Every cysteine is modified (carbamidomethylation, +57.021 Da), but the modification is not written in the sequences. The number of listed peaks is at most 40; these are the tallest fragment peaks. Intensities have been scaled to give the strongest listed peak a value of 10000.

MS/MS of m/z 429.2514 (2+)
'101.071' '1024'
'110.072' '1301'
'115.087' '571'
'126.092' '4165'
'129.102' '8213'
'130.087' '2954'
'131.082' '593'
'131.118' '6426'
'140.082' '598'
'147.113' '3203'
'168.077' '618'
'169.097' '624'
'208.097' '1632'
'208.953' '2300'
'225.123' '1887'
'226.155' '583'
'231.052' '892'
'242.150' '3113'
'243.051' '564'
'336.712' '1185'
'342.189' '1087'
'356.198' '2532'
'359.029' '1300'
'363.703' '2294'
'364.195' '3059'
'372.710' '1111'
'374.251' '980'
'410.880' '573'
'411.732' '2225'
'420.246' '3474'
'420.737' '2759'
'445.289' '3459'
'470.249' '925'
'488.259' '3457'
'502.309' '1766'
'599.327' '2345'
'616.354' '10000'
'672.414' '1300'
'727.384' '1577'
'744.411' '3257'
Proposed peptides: {"LQNARQK": 0.99}
Mods: none
Elemental formula: C35H64N14O11
Calculated mass: 856.4879 Da
Error: +0.4 ppm
Intensity explained: 56%
Protein match: Perilipin-3 (Plin3, Q9DBG5)
Taxon: Mus musculus
Fragment ions: 616.35 [y5] | 129.10 [y1-H2O] | 420.25 [prec-H2O++] | 744.41 [y6] | 147.11 [y1] | 242.15 [b2] | 364.20 [y6-NH3++] | 130.09 [y1-NH3] | 420.74 [prec-NH3++] | 599.33 [y5-NH3] | 225.12 [b2-NH3] | 502.31 [y4] | 727.38 [y6-NH3] | 372.71 [y6++] | 342.19 [int(NAR)] | 101.07 [immonium Q] | 470.25 [int(QNAR)]

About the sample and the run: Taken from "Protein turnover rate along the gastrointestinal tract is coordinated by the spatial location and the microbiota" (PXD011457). The sample was obtained from Mus musculus. Experimental condition: fraction: SAX fraction pH 11. The peptides result from digestion with trypsin. Fragmented by HCD.